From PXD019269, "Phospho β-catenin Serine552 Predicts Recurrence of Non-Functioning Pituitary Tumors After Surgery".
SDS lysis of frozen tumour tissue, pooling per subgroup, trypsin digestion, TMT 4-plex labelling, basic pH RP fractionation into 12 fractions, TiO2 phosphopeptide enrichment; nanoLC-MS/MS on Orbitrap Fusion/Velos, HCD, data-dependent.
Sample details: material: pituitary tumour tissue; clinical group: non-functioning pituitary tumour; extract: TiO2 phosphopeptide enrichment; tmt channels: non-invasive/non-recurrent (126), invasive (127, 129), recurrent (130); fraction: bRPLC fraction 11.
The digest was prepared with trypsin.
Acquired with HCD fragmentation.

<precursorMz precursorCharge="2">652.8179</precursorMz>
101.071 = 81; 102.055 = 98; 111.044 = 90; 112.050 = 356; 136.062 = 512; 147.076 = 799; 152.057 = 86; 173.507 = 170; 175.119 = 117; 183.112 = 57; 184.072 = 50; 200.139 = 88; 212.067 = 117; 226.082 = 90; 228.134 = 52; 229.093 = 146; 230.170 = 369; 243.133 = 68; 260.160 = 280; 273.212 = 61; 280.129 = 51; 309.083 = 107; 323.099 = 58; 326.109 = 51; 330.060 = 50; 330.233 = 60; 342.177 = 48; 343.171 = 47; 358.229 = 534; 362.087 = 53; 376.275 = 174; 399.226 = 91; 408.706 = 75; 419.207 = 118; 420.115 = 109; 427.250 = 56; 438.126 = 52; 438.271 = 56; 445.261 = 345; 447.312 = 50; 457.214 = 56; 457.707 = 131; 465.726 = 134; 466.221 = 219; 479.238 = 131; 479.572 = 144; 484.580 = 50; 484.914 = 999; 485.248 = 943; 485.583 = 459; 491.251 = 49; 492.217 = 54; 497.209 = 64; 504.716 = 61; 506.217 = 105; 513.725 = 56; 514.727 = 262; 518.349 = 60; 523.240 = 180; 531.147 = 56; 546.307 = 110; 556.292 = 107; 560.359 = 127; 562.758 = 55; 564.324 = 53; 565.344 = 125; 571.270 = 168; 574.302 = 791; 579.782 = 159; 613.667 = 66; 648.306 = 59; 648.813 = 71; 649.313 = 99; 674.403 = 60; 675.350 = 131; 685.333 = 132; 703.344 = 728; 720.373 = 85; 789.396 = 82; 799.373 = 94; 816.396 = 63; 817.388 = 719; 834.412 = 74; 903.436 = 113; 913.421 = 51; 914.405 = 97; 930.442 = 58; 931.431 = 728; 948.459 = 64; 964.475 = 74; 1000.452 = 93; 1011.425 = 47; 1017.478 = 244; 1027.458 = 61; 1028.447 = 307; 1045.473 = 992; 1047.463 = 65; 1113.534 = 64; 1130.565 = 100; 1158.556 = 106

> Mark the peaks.
b7+ 1045.473
y1+ 147.076
b3+ 574.302
b4+ 703.344
b6+ 931.431
b5+ 817.388
b1+ 358.229
cleaved tag 230.170
b2+ 445.261
b7-NH3+ 1028.447
y2+ 260.160
a7+ 1017.478
int(NN) 229.093
b4-H2O+ 685.333
a4+ 675.350
a6+ 903.436
a3+ 546.307
b3-H2O+ 556.292
b8+ 1158.556
a8+ 1130.565
imm. E 102.055
b6-NH3+ 914.405
b5-H2O+ 799.373
int(NL-CO) 200.139
a5+ 789.396
imm. Q 101.071
y2-NH3+ 243.133
b7-H2O+ 1027.458
a1+ 330.233
b2-H2O+ 427.250
int(NL) 228.134
b6-H2O+ 913.421
int(NNL) 342.177

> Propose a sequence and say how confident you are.
[+229.1629]-QSEENNNLQ
Probability correct: 99%

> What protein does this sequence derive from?
Retrotransposon-derived protein PEG10 (PEG10, Q86TG7), residues 23 to 31.

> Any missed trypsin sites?
Zero.

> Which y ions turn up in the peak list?
y1 and y2.